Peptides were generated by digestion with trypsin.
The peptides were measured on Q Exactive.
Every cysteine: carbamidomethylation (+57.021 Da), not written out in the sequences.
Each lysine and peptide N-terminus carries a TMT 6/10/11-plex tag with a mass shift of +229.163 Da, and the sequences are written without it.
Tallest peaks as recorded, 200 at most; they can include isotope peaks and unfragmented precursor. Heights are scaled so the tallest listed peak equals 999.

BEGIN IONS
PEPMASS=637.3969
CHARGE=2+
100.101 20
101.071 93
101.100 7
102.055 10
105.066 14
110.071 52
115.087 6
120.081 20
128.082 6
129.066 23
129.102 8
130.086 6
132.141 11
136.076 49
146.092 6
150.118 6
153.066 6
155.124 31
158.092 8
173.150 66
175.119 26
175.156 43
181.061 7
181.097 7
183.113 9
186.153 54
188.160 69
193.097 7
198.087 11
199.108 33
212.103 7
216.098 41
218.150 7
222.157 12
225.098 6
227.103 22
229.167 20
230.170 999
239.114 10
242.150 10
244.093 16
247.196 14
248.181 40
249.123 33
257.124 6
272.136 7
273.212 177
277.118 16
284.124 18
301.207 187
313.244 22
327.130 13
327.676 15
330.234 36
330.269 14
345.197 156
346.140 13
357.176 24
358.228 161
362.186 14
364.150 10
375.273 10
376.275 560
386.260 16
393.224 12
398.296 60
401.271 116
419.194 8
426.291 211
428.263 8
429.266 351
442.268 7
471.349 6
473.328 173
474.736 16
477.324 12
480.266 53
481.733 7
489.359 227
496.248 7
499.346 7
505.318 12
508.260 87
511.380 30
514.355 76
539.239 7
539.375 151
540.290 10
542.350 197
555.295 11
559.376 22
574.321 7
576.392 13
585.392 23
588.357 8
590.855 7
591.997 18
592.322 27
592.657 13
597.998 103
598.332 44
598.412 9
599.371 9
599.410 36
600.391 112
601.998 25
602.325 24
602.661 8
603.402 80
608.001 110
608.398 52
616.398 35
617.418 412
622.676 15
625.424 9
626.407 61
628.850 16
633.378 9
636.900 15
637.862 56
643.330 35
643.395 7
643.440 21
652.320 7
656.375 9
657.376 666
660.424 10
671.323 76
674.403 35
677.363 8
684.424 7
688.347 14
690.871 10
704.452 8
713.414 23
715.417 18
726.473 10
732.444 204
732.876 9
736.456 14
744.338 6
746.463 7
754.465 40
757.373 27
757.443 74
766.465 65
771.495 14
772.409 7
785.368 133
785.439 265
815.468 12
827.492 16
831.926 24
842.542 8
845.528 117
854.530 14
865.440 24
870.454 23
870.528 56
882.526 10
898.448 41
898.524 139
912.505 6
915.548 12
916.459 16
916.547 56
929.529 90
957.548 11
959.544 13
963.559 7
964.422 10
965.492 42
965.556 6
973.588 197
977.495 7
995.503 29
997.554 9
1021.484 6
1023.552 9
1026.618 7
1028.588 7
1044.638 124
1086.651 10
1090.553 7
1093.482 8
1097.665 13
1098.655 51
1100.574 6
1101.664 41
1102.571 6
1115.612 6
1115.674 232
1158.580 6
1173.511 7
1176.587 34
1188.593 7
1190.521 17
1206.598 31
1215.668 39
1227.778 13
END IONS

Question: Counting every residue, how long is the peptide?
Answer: It contains 8 residues.

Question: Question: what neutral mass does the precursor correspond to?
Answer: The calculation (m/z − 1.00728) × 2 returns 1272.779 Da.

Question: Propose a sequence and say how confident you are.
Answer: AGAIDQLK
Reliability: 0.99

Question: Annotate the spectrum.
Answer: 376.275 [y1], 489.359 [y2], 617.418 [y3], 732.444 [y4], 845.528 [y5], 973.588 [y7], 301.207 [b1], 358.228 [b2], 429.266 [b3], 542.350 [b4], 657.376 [b5], 785.439 [b6], 898.524 [b7], 471.349 [y2-H2O], 599.410 [y3-H2O], 600.391 [y3-NH3], 715.417 [y4-NH3], 273.212 [a1], 330.234 [a2], 401.271 [a3], 514.355 [a4], 757.443 [a6], 870.528 [a7], 129.066 [int. GA], 216.098 [int. DQ-CO], 242.150 [int. QL], 244.093 [int. DQ], 357.176 [int. IDQ], 101.071 [Q immonium], 230.170 [intact tag]